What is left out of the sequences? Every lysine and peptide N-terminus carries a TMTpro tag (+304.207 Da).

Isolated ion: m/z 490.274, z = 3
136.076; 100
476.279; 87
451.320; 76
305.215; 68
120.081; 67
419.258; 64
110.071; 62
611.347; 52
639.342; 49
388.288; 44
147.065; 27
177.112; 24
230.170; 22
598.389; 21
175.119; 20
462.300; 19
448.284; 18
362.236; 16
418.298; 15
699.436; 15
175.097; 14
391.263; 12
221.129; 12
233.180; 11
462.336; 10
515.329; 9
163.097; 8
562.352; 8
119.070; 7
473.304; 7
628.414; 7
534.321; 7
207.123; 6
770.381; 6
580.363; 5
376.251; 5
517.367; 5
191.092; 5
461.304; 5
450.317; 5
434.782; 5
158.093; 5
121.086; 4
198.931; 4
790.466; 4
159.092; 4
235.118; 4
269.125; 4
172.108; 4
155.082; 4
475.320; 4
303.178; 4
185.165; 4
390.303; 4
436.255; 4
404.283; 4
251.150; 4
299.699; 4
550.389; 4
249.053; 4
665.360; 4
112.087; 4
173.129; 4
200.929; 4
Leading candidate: GNYMTFK, 99%
Chemical formula: C55[13C]14H107N11[15N]4O17S
Matched intensity: 52%
Cleavages seen: 6 of 6
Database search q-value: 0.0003
Order not shown by the fragments: none
Fragment assignments: imm. F 120.081 | imm. F M+1 121.086 | imm. Y 136.076 | y2 2+ 299.699 | whole tag 305.215 | b1 362.236 | a2 448.284 | y1 451.320 | b2 476.279 | y2 598.389 | a3 611.347 | b3 639.342 | y3 699.436 | b4 770.381

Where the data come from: Sample from Homo sapiens. The sample: strain: LNCaP; material: nuclear lysate. The peptides result from digestion with trypsin. Note that the data were acquired on Orbitrap Exploris 480 with HCD fragmentation.